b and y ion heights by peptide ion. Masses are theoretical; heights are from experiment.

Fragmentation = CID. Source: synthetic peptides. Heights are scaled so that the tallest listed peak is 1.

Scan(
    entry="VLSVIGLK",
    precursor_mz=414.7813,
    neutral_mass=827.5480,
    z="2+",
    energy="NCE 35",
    masses=np.array([147.11,213.16,260.20,265.19,300.19,308.71,317.22,365.25,399.26,430.30,512.34,529.37,569.37,616.40,682.45,729.49]),
    heights=np.array([0.005,0.297,0.006,0.001,0.027,0.003,0.028,0.011,0.009,0.028,0.012,0.031,0.005,1.000,0.009,0.054]),
    ann=["y1","b2","y2","y5^2","b3","y6^2","y3","y7^2","b4","y4","b5","y5","b6","y6","b7","y7"]
)

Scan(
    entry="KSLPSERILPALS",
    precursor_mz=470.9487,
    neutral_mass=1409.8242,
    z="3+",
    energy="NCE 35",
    masses=np.array([216.13,219.13,257.16,290.17,329.22,385.25,387.22,449.77,456.27,493.29,500.31,512.81,513.30,561.34,596.86,613.39,641.87,642.35,653.40,769.49,798.45,898.54,985.57,1024.61,1195.70]),
    heights=np.array([0.001,0.007,0.001,0.001,0.001,0.001,0.020,0.003,0.003,0.001,0.001,0.059,0.042,0.005,0.174,0.001,0.003,0.002,1.000,0.001,0.001,0.001,0.001,0.001,0.001]),
    ann=["b2","y2","b5^2","y3","b3","y7^2","y4","y8^2","b8^2","y9^2","y5","b9^2","b5","b10^2","b11^2","y6","y12^2","b6","b12^2","y7","b7","y8","y9","b9","y11"]
)

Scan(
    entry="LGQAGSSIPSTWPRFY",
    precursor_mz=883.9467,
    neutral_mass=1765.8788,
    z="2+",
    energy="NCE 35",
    masses=np.array([299.17,329.15,370.21,427.23,485.25,514.26,527.26,582.30,601.29,627.32,699.35,714.38,719.88,734.86,768.38,793.41,798.89,811.43,827.40,869.43,898.46,956.46,999.51,1053.52,1166.60,1185.59,1253.63,1282.64,1340.66,1397.68,1438.74,1468.72,1596.78,1653.80]),
    heights=np.array([0.009,0.001,0.012,0.007,0.010,0.009,0.002,0.274,0.012,0.002,0.003,0.108,0.013,0.003,0.109,0.048,0.014,0.005,0.005,0.026,0.005,0.024,0.026,1.000,0.062,0.078,0.051,0.004,0.030,0.050,0.002,0.024,0.001,0.001]),
    ann=["b3","y2","b4","b5","y3","b6","y8^2","y4","b7","y10^2","y12^2","b8","b14^2","y13^2","y5","b15^2","y14^2","b9","y15^2","y6","b10","y7","b11","y8","y9","b12","y10","b13","y11","y12","b14","y13","y14","y15"]
)

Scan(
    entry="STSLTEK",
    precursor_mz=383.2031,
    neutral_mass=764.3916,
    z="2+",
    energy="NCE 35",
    masses=np.array([147.11,189.09,245.65,276.12,276.16,289.16,339.69,377.20,389.20,490.25,490.29,577.32,619.29,678.37]),
    heights=np.array([0.015,0.315,0.001,0.018,0.018,0.008,0.063,0.060,0.003,0.060,0.060,1.000,0.011,0.025]),
    ann=["y1","b2","y4^2","b3","y2","y5^2","y6^2","y3","b4","b5","y4","y5","b6","y6"]
)

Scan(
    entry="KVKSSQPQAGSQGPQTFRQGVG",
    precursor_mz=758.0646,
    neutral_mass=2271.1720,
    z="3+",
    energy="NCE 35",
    masses=np.array([228.17,232.13,332.18,356.27,360.19,378.22,442.25,446.74,477.77,495.26,506.28,516.29,523.77,530.33,549.80,587.80,613.83,631.32,642.34,658.39,659.83,663.36,690.87,764.40,805.42,807.90,878.95,883.50,892.46,915.45,954.54,957.00,958.96,989.52,1011.56,1021.03,1023.01,1046.54,1049.54,1072.55,1098.59,1174.60,1226.65,1261.63,1283.67,1318.65,1389.69,1508.78,1517.75,1614.80]),
    heights=np.array([0.011,0.002,0.004,0.052,0.038,0.032,0.041,0.015,0.156,0.177,0.073,0.494,0.155,0.087,0.140,0.099,0.612,0.053,0.408,0.640,0.204,0.359,0.067,0.314,0.171,0.816,0.398,0.203,0.056,0.053,0.179,0.505,0.119,0.561,0.189,0.157,0.291,1.000,0.472,0.223,0.167,0.125,0.177,0.082,0.182,0.148,0.071,0.005,0.010,0.005]),
    ann=["b2","y3","y6^2","b3","y4","b7^2","b8^2","y8^2","b9^2","y9^2","b10^2","y5","y10^2","b5","b11^2","y11^2","b12^2","y12^2","b13^2","b6","y13^2","y6","b14^2","y7","b16^2","y16^2","b17^2","b8","y8","y18^2","b9","b18^2","y19^2","y9","b10","b19^2","y20^2","y10","b20^2","y21^2","b11","y11","b12","y12","b13","y13","y14","b15","y15","y16"]
)

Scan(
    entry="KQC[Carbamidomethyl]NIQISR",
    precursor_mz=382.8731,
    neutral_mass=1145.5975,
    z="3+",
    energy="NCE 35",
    masses=np.array([129.08,175.12,188.12,209.10,252.15,257.16,262.15,266.12,308.69,322.66,365.71,375.24,386.69,417.19,443.23,445.73,503.29,509.76,531.23,616.38,644.32,730.42,772.38,890.45]),
    heights=np.array([0.035,0.013,0.030,0.001,0.094,0.017,0.130,0.026,1.000,0.537,0.040,0.550,0.014,0.022,0.123,0.068,0.618,0.008,0.237,0.006,0.096,0.001,0.029,0.001]),
    ann=["b2^2","y1","y3^2","b3^2","y4^2","b2","y2","b4^2","y5^2","b5^2","y6^2","y3","b6^2","b3","b7^2","y7^2","y4","y8^2","b4","y5","b5","y6","b6","y7"]
)

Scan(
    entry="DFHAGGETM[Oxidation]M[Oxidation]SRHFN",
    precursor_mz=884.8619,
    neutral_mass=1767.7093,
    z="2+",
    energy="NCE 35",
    masses=np.array([280.13,400.16,408.17,417.19,471.20,528.22,528.22,555.20,573.29,585.24,621.26,649.77,660.32,676.77,685.28,714.28,745.30,753.81,807.36,815.33,818.84,827.35,954.39,962.37,1055.44,1109.40,1184.48,1196.43,1241.50,1298.53,1352.54,1369.56,1489.59,1506.62]),
    heights=np.array([0.004,0.216,0.003,0.055,0.162,0.066,0.066,0.010,0.049,0.065,0.004,0.019,0.058,0.053,0.081,0.203,0.339,0.476,0.067,0.076,0.799,1.000,0.041,0.036,0.143,0.040,0.039,0.031,0.087,0.285,0.138,0.151,0.001,0.001]),
    ann=["y2","b3","b8^2","y3","b4","b5","y8^2","b10^2","y4","b6","y10^2","y11^2","y5","b12^2","y12^2","b7","b13^2","y13^2","y6","b8","b14^2","y14^2","y7","b9","y8","b10","y9","b11","y10","y11","b12","y12","b13","y13"]
)

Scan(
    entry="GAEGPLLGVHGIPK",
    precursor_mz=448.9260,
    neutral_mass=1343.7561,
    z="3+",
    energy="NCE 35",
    masses=np.array([129.07,147.11,244.17,258.11,276.17,315.13,325.70,354.21,357.25,410.76,412.18,414.27,466.25,467.30,515.82,525.27,544.33,551.31,551.33,599.83,608.86,638.35,644.37,650.40,695.37,707.42,794.44,820.50,1101.61]),
    heights=np.array([0.018,0.005,0.013,0.033,0.004,0.034,0.006,0.141,0.001,0.044,0.003,0.003,0.001,0.005,0.291,0.003,0.669,0.017,0.017,0.137,1.000,0.009,0.001,0.001,0.001,0.006,0.001,0.003,0.001]),
    ann=["b2","y1","y2","b3","y5^2","b4","y6^2","y7^2","y3","y8^2","b5","y4","b10^2","y9^2","y10^2","b6","y11^2","b12^2","y5","b13^2","y12^2","b7","y13^2","y6","b8","y7","b9","y8","b12"]
)